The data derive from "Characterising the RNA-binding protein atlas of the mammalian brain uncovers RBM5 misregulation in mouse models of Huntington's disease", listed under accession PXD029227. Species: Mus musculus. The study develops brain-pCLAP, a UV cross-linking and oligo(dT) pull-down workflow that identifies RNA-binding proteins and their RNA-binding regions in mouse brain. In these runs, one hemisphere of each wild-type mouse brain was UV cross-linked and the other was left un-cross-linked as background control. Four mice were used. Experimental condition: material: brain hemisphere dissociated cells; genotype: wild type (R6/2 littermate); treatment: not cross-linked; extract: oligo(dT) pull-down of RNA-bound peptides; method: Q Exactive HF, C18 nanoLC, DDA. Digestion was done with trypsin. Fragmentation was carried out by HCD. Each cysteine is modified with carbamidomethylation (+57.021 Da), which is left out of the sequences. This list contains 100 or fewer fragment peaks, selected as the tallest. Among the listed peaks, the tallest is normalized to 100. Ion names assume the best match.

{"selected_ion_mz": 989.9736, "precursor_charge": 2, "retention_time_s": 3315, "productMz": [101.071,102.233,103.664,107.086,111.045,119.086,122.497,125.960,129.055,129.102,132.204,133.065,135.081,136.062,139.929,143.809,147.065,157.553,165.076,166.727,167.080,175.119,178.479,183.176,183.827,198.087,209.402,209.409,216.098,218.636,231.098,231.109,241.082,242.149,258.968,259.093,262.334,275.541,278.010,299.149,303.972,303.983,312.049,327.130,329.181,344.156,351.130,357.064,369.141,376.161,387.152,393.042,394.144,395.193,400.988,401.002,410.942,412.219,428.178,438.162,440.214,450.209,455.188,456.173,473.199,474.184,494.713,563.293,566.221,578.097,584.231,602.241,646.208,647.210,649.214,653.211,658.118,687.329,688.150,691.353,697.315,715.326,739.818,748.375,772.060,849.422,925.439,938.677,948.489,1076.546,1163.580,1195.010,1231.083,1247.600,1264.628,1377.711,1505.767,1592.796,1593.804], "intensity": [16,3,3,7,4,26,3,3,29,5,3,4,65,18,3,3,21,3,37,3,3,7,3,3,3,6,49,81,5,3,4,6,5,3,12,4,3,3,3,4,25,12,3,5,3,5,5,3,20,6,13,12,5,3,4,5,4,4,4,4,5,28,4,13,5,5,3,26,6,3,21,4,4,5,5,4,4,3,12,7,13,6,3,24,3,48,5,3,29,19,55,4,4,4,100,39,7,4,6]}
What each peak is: y1 +R (175.119); y3 +GW(diox) (450.209); y4 +I (563.293); y5 +Q (691.353); y6 +G (748.375); y7 +T (849.422); y8 +V (948.489); y9 +Q (1076.546); y10 +S (1163.580); y11 +T (1264.628); y12 +I (1377.711); y13 +Q (1505.767); y14 +S (1592.796); b2 +EE (259.093); b3 +Q (387.152); b4 +S (474.184); b5 +Q (602.241); b6 +I (715.326); y2-NH3 (376.161); y11-NH3 (1247.600); b2-H2O (241.082); b3-H2O (369.141); b4-H2O (456.173); b5-H2O (584.231); b6-H2O (697.315); a2 (231.098); a6 (687.329); int. QS-H2O (198.087); int. QS (216.098); int. QI (242.149); int. SQI (329.181); int. QSQ (344.156); int. EQSQ (473.199); immonium Q (101.071); y14 M+1 (1593.804)
Ranked matches:
#1 EEQSQITSQVTGQIGW(diox)R	0.90
Chemical formula: C82H131N25O32
Error: -3.3 ppm
Share of listed intensity explained: 49%
Protein match: AP-2 complex subunit mu (Ap2m1, P84091)
Measured neutral mass: 1977.933 Da